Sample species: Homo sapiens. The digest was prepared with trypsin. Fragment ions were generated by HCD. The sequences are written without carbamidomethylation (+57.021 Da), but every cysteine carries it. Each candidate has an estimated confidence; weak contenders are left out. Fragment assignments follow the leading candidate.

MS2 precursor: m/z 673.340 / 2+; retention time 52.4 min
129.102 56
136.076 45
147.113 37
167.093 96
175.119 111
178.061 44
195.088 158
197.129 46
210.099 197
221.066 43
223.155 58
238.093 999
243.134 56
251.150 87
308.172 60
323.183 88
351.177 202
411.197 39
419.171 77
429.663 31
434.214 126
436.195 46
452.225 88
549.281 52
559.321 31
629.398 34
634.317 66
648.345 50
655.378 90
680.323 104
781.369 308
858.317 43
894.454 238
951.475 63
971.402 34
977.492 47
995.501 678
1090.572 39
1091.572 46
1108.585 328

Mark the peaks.
175.119 = y1+ +R | 436.195 = y3+ +CT | 549.281 = y4+ +L | 680.323 = y5+ +M | 781.369 = y6+ +T | 894.454 = y7+ +L | 995.501 = y8+ +T | 1108.585 = y9+ +L | 238.093 = b2+ +[+43.0058]-GH | 351.177 = b3+ +L | 452.225 = b4+ +T | 419.171 = y3-NH3+ | 977.492 = y8-H2O+ | 1090.572 = y9-H2O+ | 434.214 = b4-H2O+ | 648.345 = b6-H2O+ | 210.099 = a2+ | 323.183 = a3+ | 223.155 = HL-CO internal | 251.150 = HL internal | 1091.572 = y9-H2O+ M+1

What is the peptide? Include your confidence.
* [+43.0058]-GHLTLTMLCTR	secure, 99%

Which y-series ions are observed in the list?
y1, y3, y4, y5, y6, y7, y8 and y9.

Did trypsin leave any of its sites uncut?
No site was missed.

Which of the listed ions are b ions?
b2, b3 and b4.

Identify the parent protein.
Serine protease 57 (PRSS57, Q6UWY2), residues 194 to 204.